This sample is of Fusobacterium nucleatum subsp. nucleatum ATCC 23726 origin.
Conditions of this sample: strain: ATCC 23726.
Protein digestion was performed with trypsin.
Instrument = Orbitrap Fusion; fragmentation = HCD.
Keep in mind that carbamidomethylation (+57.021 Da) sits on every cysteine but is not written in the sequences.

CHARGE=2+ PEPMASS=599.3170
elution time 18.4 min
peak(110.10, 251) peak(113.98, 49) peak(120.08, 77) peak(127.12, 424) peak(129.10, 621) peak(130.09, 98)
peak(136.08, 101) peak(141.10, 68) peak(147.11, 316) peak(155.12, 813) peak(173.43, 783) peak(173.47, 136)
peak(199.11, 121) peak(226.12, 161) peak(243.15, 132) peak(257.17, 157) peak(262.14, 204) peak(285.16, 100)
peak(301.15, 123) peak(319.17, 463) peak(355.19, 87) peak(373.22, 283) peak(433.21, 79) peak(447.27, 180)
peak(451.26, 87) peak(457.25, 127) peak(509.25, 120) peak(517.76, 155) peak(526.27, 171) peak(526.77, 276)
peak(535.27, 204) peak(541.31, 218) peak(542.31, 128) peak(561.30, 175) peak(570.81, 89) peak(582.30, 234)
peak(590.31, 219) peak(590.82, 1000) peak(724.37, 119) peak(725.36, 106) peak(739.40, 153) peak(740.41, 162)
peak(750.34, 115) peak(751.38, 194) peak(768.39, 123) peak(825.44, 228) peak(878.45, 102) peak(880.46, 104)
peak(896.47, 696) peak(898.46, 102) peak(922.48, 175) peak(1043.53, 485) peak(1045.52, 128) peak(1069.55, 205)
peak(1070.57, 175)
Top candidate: [+26.0157]-KFATYNKGDK
ID confidence: 90%
Bonds covered: 6 of 9
Protein: Major outer membrane protein (HMPREF0397_1003, D5RCR8)
Protein's organism: Fusobacterium nucleatum
Precursor neutral mass: 1196.619 Da
Order not shown by the fragments: F2-T4, Y5-N6
Annotation:
Imm-F: 120.08
a1: 127.12
y1-H2O: 129.10
y1-NH3: 130.09
Imm-Y: 136.08
y1: 147.11
b1: 155.12
y2: 262.14
b2-NH3: 285.16
y3: 319.17
b4-NH3: 457.25
b9-NH3^2: 517.76
b9^2: 526.27
parent-H2O^2: 590.31
parent-NH3^2: 590.82
y6: 724.37
b6: 751.38
y8-H2O: 878.45
y9: 1043.53